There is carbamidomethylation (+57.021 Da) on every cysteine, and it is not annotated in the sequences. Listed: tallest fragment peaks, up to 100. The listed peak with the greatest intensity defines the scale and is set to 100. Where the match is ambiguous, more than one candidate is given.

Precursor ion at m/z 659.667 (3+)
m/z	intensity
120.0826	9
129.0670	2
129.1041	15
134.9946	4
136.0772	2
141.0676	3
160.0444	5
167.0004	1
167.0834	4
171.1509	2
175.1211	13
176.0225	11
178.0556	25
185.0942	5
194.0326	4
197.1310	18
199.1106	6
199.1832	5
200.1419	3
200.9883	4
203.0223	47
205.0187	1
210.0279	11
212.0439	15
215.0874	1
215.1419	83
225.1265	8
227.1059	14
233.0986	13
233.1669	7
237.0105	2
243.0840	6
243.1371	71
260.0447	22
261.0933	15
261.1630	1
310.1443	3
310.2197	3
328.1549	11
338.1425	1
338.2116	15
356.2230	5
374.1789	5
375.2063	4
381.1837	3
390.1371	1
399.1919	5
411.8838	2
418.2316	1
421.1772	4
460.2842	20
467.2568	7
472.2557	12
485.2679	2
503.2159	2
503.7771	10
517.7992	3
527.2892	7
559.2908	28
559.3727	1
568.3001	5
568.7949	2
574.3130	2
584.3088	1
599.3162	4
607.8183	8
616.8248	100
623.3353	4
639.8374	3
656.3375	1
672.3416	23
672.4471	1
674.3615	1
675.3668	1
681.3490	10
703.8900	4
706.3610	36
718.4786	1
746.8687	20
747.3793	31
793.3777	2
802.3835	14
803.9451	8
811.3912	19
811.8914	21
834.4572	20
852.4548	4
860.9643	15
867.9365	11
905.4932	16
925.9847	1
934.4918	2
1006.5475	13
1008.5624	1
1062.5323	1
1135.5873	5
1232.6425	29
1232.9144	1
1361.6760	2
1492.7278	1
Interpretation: ELLEMEPETAKFSPAER
ID confidence: 90%
PTMs: none; Matched intensity: 68%; Backbone bonds with an ion: 14 of 16; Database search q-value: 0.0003; Source protein: Endoribonuclease Dicer (Dicer1, Q8R418); Location: 1850-1866; Species: Mus musculus; Neutral mass: 1975.979 Da
Peak labels: y1 = 175.12, y3 = 375.21, y4 = 472.26, y5 = 559.29, y6 = 706.36, y7 = 834.46, y8 = 905.49, y9 = 1006.55, y9++ = 503.78, y10 = 1135.59, y10++ = 568.30, y11 = 1232.64, y11++ = 616.82, y12 = 1361.68, y12++ = 681.35, y13 = 1492.73, y13++ = 746.87, y14++ = 811.39, y15++ = 867.94, b2 = 243.14, b3 = 356.22, b4 = 485.27, y11-H2O++ = 607.82, y12-H2O++ = 672.34, y14-H2O++ = 802.38, b2-H2O = 225.13, b3-H2O = 338.21, b4-H2O = 467.26, a2 = 215.14, int SP-H2O = 167.08, int SP = 185.09, int EP-CO = 199.11, int AK = 200.14, int EP = 227.11, int EM-CO = 233.10, int EM-H2O = 243.08, int EM = 261.09, int PET-H2O = 310.14, int PET = 328.15, int LEM = 374.18, int EME = 390.14, int PETA = 399.19, int PETAK = 527.29, int PETAKF = 674.36, F immonium = 120.08, y14++ iso1 = 811.89

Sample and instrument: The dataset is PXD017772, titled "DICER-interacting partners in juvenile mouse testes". Organism of origin: Mus musculus. The sample: material: testis lysate; time: 17-18 days postpartum; treatment: anti-DICER immunoprecipitation; extract: immunoprecipitate, on-bead trypsin digest. The protein sample was treated with trypsin for digestion. Spectra were recorded on Q Exactive HF-X using HCD fragmentation.